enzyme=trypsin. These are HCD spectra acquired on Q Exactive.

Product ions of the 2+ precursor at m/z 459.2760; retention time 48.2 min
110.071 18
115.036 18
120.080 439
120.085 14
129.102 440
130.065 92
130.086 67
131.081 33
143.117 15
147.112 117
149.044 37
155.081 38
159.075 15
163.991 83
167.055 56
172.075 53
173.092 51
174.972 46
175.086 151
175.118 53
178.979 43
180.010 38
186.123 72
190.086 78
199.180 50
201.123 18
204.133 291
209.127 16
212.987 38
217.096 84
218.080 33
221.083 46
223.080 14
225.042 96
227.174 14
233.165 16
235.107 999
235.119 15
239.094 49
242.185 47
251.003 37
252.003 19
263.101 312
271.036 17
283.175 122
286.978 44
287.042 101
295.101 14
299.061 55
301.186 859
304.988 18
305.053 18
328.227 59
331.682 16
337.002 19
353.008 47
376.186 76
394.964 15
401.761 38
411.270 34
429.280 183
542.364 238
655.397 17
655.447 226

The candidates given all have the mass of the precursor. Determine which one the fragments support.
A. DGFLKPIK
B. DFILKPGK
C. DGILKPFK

Best fit: B
How many b and y ions match? 2 for A, 10 for B and 2 for C.

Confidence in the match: 0.99
Peak annotations: immonium F at 120.08, y1-H2O at 129.10, y1-NH3 at 130.09, y1 at 147.11, internal PG at 155.08, y2-H2O at 186.12, internal IL-CO at 199.18, y2 at 204.13, internal IL at 227.17, a2 at 235.11, internal LK at 242.19, b2 at 263.10, y3-H2O at 283.18, y3 at 301.19, y6++ at 328.23, b3 at 376.19, y7++ at 401.76, y4-H2O at 411.27, y4 at 429.28, y5 at 542.36, y6 at 655.45